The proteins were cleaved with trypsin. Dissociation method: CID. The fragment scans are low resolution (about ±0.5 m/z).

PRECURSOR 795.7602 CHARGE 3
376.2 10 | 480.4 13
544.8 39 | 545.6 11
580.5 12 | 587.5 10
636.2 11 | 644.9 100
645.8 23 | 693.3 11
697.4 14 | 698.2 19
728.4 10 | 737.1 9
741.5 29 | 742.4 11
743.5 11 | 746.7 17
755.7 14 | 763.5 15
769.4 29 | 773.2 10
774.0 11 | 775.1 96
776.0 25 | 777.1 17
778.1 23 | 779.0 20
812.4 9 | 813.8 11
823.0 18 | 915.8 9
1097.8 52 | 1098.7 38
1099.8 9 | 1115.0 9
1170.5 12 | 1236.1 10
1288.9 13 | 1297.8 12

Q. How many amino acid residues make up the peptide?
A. 18 residues long.

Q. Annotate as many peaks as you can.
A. 741.5 is y7+; 812.4 is y8+ +A; 1097.8 is y11+ +PST; 1297.8 is y13+ +AE; 480.4 is b4++; 544.8 is b5++ +E; 580.5 is b6++ +A; 1288.9 is b7+ +E; 644.9 is b7++; 737.1 is b9++ +PS; 823.0 is b11++ +TA; 587.5 is y5+ or b1+; 742.4 is y7+ 13C; 1098.7 is y11+ 13C

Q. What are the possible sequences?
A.
1) [TMT6plex]-K[TMT6plex]ENEEAEPSTAPGTPTLR	99%

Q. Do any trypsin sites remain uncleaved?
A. Missed sites: 1, after K1.

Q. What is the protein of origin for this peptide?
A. ATP-binding cassette sub-family C member 4 (Abcc4, E9Q236), residues 633 to 650.

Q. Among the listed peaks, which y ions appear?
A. y7, y8, y11 and y13.

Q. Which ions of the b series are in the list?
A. b4, b5, b6, b7, b9 and b11.